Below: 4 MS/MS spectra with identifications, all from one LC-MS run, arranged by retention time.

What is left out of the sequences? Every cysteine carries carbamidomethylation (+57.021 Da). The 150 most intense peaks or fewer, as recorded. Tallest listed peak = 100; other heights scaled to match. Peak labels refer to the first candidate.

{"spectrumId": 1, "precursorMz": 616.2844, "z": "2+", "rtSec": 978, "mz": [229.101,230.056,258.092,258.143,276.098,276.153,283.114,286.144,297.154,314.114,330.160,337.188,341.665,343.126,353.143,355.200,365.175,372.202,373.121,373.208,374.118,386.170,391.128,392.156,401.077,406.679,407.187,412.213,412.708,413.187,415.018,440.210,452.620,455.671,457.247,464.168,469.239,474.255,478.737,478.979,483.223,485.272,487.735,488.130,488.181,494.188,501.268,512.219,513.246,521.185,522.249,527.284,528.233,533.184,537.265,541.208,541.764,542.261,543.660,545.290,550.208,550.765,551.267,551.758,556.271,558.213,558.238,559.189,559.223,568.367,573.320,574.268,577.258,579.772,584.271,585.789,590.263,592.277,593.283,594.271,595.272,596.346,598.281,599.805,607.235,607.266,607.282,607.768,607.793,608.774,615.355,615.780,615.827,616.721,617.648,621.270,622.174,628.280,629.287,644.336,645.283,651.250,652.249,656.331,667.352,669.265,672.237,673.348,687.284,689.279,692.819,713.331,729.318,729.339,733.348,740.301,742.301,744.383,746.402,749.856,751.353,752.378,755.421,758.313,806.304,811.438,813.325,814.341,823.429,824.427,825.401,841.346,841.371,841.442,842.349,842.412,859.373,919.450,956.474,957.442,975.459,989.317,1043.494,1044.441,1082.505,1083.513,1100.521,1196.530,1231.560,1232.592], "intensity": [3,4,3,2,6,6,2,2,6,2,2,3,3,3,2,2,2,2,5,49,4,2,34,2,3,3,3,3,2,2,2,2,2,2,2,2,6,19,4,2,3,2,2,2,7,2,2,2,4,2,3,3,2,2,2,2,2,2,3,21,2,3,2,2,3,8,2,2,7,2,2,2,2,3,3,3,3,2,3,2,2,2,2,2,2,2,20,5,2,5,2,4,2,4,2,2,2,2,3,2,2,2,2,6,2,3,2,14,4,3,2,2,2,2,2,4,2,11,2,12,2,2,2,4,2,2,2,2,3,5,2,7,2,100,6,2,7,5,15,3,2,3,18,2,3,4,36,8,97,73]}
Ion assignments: 276.15 y2, 373.21 y3, 474.26 y4, 545.29 y5, 673.35 y6, 744.38 y7, 841.44 y8, 956.47 y9, 478.74 y9++, 1043.49 y10, 522.25 y10++, 1100.52 y11, 550.77 y11++, 276.10 b3, 391.13 b4, 488.18 b5, 687.28 b7, 758.31 b8, 859.37 b9, 258.14 y2-H2O, 355.20 y3-H2O, 527.28 y5-H2O, 656.33 y6-NH3, 823.43 y8-H2O, 824.43 y8-NH3, 412.21 y8-H2O++, 412.71 y8-NH3++, 513.25 y10-H2O++, 1082.51 y11-H2O, 1083.51 y11-NH3, 541.76 y11-H2O++, 542.26 y11-NH3++, 258.09 b3-H2O, 373.12 b4-H2O, 541.21 b6-H2O, 669.27 b7-H2O, 740.30 b8-H2O, 841.35 b9-H2O, 607.28 precursor-H2O++, 607.77 precursor-NH3++, 1231.56 precursor, 297.15 int(PAQ), 469.24 int(PAQAT), 551.27 y11++ M+1, 842.35 b9-H2O M+1
Rank 1: MGSDPAQATPEK
Match confidence: firm, 99%
Bonds covered: 10 of 11

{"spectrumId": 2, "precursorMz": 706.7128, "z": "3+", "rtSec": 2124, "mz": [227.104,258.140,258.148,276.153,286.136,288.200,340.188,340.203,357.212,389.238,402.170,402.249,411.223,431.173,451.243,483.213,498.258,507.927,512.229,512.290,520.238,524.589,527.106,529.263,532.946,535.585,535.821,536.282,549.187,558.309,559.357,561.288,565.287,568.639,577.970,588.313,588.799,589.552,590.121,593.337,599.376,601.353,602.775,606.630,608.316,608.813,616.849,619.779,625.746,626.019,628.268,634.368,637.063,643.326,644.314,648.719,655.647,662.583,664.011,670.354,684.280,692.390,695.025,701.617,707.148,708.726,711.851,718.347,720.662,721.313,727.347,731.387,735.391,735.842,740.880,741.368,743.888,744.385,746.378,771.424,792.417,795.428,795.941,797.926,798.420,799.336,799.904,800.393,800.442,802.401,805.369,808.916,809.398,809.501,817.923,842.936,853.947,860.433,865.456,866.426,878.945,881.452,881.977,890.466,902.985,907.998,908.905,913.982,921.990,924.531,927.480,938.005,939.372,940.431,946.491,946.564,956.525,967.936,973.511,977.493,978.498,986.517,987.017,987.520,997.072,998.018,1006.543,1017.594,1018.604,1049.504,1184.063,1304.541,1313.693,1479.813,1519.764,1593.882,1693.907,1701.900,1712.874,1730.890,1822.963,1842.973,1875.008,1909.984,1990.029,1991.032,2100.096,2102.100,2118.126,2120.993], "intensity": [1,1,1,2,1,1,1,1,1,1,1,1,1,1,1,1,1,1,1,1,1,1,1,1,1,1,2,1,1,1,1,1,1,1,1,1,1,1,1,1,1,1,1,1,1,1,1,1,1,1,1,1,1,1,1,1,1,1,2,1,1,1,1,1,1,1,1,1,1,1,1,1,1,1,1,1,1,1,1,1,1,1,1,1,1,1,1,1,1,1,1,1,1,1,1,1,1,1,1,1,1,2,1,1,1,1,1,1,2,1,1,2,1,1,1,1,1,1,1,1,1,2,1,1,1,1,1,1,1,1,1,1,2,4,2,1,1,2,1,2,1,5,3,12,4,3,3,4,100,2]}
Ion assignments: 276.15 y2, 389.24 y3, 599.38 y5, 535.82 y9++, 593.34 y10++, 731.39 y12++, 795.43 y13++, 881.45 y15++, 1875.01 y16, 938.01 y16++, 1990.03 y17, 664.01 y17+++, 357.21 b3, 529.26 b5, 1519.76 b13, 808.92 b14++, 865.46 b15++, 1842.97 b16, 921.99 b16++, 986.52 b17++, 258.15 y2-H2O, 800.44 y7-NH3, 227.10 b2-NH3, 340.19 b3-NH3, 512.23 b5-NH3, 799.90 b14-H2O++, 800.39 b14-NH3++, 1712.87 b15-NH3, 977.49 b17-H2O++, 2118.13 precursor, 987.02 b17++ M+1, 987.52 b17++ M+2, 1991.03 y17 M+1
Rank 1: KDLGDKFEDRPFAPIIEK
Match confidence: good, 90%
Bonds covered: 12 of 17

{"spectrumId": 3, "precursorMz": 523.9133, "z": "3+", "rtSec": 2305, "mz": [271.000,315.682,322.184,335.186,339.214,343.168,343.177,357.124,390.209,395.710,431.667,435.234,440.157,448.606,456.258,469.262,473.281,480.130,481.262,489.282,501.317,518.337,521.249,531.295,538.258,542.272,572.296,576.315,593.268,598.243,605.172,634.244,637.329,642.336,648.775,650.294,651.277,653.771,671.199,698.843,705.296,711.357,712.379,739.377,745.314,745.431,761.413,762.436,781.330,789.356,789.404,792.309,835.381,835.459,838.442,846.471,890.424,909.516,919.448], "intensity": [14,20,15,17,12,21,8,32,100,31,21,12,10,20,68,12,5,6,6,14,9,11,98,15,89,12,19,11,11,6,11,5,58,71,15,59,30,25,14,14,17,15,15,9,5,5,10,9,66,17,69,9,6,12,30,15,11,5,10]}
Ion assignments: 390.21 y3, 521.25 y4, 650.29 y5, 781.33 y6, 343.17 b3, 456.26 b4, 642.34 b5, 789.40 b6, 761.41 a6
Rank 1: ADRIWFMEMNTR
Match confidence: firm, 99%
Bonds covered: 7 of 11

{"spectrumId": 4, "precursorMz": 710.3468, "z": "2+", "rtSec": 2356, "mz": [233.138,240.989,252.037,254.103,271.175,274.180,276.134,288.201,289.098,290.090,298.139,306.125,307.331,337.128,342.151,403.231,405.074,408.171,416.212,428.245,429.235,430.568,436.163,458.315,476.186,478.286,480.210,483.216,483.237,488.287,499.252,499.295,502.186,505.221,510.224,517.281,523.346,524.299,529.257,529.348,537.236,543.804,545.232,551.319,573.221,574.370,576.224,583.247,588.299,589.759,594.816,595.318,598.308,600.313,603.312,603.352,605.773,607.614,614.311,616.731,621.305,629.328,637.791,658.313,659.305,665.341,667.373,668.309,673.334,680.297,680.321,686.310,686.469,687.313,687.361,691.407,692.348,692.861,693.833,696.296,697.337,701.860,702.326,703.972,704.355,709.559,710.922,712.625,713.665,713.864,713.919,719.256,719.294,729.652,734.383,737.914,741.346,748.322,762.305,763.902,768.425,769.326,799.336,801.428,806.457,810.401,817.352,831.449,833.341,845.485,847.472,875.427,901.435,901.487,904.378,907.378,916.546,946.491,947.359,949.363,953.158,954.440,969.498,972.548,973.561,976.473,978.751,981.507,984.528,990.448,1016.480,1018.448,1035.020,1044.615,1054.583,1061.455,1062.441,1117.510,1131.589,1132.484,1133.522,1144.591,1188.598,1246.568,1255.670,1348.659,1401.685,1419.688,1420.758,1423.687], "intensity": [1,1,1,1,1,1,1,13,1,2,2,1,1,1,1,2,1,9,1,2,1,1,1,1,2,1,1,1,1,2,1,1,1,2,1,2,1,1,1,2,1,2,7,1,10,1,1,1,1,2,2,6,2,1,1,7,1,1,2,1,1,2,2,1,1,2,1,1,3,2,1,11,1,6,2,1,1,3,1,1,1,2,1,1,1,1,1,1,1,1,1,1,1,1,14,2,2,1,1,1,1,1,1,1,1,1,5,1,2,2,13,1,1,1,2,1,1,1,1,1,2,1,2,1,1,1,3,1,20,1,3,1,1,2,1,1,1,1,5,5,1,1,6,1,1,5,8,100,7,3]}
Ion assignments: 288.20 y2, 403.23 y3, 603.35 y5, 734.38 y6, 847.47 y7, 984.53 y8, 1131.59 y9, 1188.60 y10, 594.82 y10++, 1348.66 y11, 289.10 b3, 436.16 b4, 573.22 b5, 686.31 b6, 817.35 b7, 904.38 b8, 1132.48 b10, 271.18 y2-NH3, 499.30 y4-NH3, 668.31 b6-H2O, 799.34 b7-H2O, 408.17 a4, 545.23 a5, 658.31 a6, 1419.69 precursor, 429.24 int(SLDL), 502.19 int(CGFH), 529.26 int(FHLM), 687.31 b6 M+1
Rank 1: ACGFHLMSLDLR
Match confidence: firm, 99%
Bonds covered: 10 of 11

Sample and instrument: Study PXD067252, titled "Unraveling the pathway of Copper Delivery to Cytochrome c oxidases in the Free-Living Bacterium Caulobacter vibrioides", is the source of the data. The analysed material came from Caulobacter vibrioides NA1000. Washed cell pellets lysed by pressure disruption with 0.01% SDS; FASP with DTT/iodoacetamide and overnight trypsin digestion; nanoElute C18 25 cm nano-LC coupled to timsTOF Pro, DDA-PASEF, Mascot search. Conditions of this sample: strain: NA1000; material: whole cells. The proteins underwent trypsin digestion. The instrument used was timsTOF Pro.